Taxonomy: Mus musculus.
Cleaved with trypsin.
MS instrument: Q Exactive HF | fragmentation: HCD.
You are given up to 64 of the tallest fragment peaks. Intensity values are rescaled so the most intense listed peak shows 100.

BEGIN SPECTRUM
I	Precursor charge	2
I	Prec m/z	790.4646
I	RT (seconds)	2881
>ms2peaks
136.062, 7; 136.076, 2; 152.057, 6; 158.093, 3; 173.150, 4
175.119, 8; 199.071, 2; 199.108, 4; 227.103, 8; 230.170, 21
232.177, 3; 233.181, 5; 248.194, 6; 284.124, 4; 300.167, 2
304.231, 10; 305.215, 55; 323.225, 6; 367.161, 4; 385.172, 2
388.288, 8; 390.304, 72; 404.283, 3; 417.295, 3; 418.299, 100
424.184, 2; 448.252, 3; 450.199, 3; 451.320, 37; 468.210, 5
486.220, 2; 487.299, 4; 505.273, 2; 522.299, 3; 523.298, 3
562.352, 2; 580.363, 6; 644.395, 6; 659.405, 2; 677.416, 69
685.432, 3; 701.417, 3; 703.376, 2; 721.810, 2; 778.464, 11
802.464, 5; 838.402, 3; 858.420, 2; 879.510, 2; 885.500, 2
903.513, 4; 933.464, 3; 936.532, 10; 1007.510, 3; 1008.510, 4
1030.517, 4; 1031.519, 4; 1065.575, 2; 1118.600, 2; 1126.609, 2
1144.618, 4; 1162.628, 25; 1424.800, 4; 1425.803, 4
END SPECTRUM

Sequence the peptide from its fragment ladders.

Given a precursor m/z of 790.4646 and a charge of 2+, the neutral mass equals 1578.915 Da.

y ladder as read from the C-terminus, with water plus a proton (19.018) as the base:
y1 451.320: +432.302 = K(+304.21)
y2 580.363: +129.043 = E
y3 677.416: +97.053 = P
y4 778.464: +101.048 = T
y5 879.510: +101.046 = T
y6 936.532: +57.022 = G
y7 1065.575: +129.043 = E
y8 1162.628: +97.053 = P
Mass difference, last y ion to MH+: 417.29 = L/I with the terminal +304.21

b ions in order from the N-terminus, measured from a proton (1.007):
b1 418.299: +417.292 = L/I with the terminal +304.21
b3 644.395: +226.096 = a gap that fits E + P (order open)
b4 701.417: +57.022 = G
b5 802.464: +101.047 = T
b6 903.513: +101.049 = T
Taking water and the last b ion from MH+ leaves 658.40 = residues left unassigned

matched_peptide = (tmtpro)-LPEGTTPEK(tmtpro); calculated_mass = 1578.911 Da. These steps cannot tell L from I.

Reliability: almost certain, 99%
Fragment annotation: 199.108 [internal TP], 227.103 [internal PE], 284.124 [internal PEG], 305.215 [tag ion], 385.172 [internal PEGT], 390.304 [a1], 418.299 [b1], 451.320 [y1], 486.220 [internal PEGTT], 562.352 [y2-H2O], 580.363 [y2], 644.395 [b3], 659.405 [y3-H2O], 677.416 [y3], 701.417 [b4], 778.464 [y4], 802.464 [b5], 879.510 [y5], 885.500 [b6-H2O], 903.513 [b6], 936.532 [y6], 1065.575 [y7], 1144.618 [y8-H2O], 1162.628 [y8]